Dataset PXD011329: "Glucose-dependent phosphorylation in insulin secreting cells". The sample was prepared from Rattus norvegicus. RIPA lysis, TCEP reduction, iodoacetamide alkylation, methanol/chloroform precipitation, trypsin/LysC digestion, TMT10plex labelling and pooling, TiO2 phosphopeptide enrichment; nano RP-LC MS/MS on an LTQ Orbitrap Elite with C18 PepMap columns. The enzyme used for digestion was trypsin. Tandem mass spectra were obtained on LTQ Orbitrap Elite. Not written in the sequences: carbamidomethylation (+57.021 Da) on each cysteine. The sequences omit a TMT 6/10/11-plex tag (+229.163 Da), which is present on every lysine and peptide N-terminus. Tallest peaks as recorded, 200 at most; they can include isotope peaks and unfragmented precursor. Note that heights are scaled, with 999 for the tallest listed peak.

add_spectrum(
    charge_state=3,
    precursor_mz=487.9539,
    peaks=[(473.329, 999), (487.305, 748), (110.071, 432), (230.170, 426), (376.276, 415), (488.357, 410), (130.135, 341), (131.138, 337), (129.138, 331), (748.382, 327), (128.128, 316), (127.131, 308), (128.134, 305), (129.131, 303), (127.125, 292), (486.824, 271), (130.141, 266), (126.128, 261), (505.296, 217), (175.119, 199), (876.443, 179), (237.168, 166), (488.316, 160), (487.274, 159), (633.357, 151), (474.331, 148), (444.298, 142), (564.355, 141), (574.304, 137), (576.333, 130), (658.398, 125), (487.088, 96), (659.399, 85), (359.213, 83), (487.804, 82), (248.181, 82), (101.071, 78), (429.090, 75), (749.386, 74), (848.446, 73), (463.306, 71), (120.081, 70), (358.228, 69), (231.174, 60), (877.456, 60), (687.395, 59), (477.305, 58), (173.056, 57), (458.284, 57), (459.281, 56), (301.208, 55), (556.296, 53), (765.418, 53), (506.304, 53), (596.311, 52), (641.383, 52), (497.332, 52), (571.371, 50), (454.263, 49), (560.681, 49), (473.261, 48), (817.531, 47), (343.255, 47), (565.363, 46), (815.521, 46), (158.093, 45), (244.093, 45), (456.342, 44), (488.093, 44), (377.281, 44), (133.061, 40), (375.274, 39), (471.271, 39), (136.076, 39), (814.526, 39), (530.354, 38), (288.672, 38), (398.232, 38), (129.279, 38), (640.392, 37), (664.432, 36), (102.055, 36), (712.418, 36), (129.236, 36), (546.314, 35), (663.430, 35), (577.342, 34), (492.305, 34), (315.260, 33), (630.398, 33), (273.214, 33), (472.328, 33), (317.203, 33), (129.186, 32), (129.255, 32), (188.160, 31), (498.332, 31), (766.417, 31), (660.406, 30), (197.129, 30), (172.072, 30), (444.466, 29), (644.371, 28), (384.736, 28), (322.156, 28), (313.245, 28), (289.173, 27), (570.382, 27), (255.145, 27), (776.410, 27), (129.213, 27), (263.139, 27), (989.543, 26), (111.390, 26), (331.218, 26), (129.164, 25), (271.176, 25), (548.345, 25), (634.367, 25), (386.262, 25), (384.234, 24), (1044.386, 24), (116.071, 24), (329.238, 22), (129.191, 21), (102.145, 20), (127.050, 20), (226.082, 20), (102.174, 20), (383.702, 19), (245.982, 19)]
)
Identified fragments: 473.33: y2 | 230.17: tag ion | 376.28: y1 | 130.14: reporter | 131.14: reporter | 129.14: reporter | 748.38: b6 | 128.13: reporter | 127.13: reporter | 128.13: reporter | 129.13: reporter | 127.13: reporter | 130.14: reporter | 126.13: reporter | 505.30: b3 | 876.44: b7 | 237.17: y2(2+) | 633.36: b5 | 474.33: y2 iso1 | 576.33: b4 | 101.07: imm(Q) | 749.39: b6 iso1 | 848.45: a7 | 120.08: imm(F) | 358.23: b2 | 231.17: tag ion iso1 | 477.31: a3 | 301.21: b1 | 506.30: b3 iso1 | 244.09: internal-AGD | 377.28: y1 iso1 | 577.34: b4 iso1 | 273.21: a1
ID: AGFAGDQIPK (high)
Calculated monoisotopic mass: 1460.8393 Da
Bond coverage: 9 of 9
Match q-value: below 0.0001